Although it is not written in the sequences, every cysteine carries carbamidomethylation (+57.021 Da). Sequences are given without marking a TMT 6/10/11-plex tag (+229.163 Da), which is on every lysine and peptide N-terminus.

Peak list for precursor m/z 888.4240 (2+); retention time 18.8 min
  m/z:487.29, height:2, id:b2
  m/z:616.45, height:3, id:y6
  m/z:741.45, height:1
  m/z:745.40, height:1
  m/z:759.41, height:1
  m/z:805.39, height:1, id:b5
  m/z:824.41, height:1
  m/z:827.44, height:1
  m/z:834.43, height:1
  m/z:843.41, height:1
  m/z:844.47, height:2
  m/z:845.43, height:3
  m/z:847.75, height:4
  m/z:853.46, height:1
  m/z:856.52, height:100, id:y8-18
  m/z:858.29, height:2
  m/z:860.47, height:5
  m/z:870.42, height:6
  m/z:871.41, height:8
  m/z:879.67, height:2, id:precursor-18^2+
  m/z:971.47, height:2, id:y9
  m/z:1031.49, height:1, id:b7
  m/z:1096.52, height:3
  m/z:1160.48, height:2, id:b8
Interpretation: QENGM[Oxidation]PEEPATTAR
Match confidence: probable, 90%
Mods: oxidation on M5
Formula: C69[13C]4H119N20[15N]O28S
Protein's organism: Homo sapiens
Order taken from the database: Q1-E2, N3-M5, P6-E7, P9-R14

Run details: Sample source (organism): Homo sapiens. Experimental condition: fraction: 2. Proteins were subjected to digestion with trypsin. These are CID spectra acquired on Orbitrap Fusion Lumos. Expect fragment mass errors of up to 0.5 m/z.